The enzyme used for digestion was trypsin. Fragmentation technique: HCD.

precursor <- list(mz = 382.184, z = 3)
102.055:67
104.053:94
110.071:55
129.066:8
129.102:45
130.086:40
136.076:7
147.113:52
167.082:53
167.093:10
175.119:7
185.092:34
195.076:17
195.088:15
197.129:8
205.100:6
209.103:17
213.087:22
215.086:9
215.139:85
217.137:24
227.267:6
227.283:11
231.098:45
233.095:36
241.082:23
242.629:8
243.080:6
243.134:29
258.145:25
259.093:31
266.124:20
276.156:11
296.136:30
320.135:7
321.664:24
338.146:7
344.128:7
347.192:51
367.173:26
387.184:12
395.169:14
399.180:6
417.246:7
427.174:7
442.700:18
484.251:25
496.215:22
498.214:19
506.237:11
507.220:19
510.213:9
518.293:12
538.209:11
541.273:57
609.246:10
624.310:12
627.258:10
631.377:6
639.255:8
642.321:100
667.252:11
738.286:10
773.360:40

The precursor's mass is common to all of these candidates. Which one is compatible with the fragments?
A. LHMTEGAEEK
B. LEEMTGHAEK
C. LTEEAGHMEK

LEEMTGHAEK, option B. Match counts for b and y ions: 2 for A, 11 for B and 3 for C.

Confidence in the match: 99%
Annotated peaks:
* 642.32 = y6
* 104.05 = imm(M)
* 215.14 = a2
* 102.06 = imm(E)
* 541.27 = y5
* 110.07 = imm(H)
* 147.11 = y1
* 347.19 = y3
* 129.10 = y1-H2O
* 231.10 = internal EE-CO
* 130.09 = y1-NH3
* 773.36 = y7
* 233.10 = internal MT
* 259.09 = internal EE
* 296.14 = internal TGH
* 243.13 = b2
* 367.17 = internal TGHA
* 484.25 = y4
* 258.15 = y2-H2O
* 321.66 = y6^2
* 241.08 = internal EE-H2O
* 266.12 = internal GHA
* 507.22 = y9-H2O^2
* 442.70 = y8-H2O^2
* 209.10 = internal HA
* 195.09 = internal GH
* 395.17 = internal GHAE
* 387.18 = y7^2
* 624.31 = y6-H2O
* 276.16 = y2
* 167.09 = internal GH-CO
* 215.09 = internal MT-H2O
* 242.63 = y4^2
* 427.17 = internal MTGH
* 338.15 = internal HAE
* 320.14 = internal HAE-H2O
* 205.10 = internal MT-CO